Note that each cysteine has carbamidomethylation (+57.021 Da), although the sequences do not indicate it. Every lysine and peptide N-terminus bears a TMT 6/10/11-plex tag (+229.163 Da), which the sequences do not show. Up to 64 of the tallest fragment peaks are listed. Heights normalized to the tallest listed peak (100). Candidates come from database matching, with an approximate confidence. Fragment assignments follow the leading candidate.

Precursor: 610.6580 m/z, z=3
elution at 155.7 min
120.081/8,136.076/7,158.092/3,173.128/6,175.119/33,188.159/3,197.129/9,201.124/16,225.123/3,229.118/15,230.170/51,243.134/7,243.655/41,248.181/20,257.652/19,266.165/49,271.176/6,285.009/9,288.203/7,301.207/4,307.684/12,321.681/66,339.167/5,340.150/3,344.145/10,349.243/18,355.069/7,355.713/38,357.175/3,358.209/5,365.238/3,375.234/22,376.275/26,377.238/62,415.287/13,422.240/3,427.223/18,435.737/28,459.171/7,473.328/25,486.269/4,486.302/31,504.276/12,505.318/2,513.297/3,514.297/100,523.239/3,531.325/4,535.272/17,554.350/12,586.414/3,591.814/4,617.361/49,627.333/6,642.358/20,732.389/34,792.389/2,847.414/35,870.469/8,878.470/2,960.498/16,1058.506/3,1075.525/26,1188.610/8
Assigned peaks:
y1 +R: 175.12
y2 +I: 288.20
y3 +S: 375.23
y4 +Q[Deamidated]: 504.28
y5 +L: 617.36
y6 +D: 732.39
y7 +D: 847.41
y8 +I: 960.50
y9 +D: 1075.53
y10 +L: 1188.61
b1 +F: 377.24
b2 +H: 514.30
b2^2+: 257.65
b3 +Q: 642.36
b3^2+: 321.68
b5 +LD: 870.47
b5^2+: 435.74
y1-17: 158.09
y2-17: 271.18
y3-17: 358.21
y4-18: 486.27
y9-17: 1058.51
b5-17^2+: 427.22
a1: 349.24
a2: 486.30
internal SI-28: 173.13
internal SI: 201.12
internal LD: 229.12
internal LQ[Deamidated]: 243.13
internal DID: 344.15
internal QLD: 357.18
internal DIDD: 459.17
Imm-F: 120.08
intact tag: 230.17
Possible identities:
1. FHQLDIDDLQ[Deamidated]SIR (prob. 99%)
Precursor error: -0.0 ppm; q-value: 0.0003; Measured neutral mass: 1828.952 Da; Order not fixed by the main ion series: none

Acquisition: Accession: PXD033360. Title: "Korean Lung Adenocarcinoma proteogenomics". The sample material stems from Homo sapiens. Recorded for this sample: material: lung tissue; clinical group: never-smoker lung adenocarcinoma without EGFR or ALK alteration; extract: tryptic peptides, high-pH reversed-phase fraction, global proteome; fraction: 8. The peptides come from proteins digested with trypsin. Measured on Q Exactive (HCD).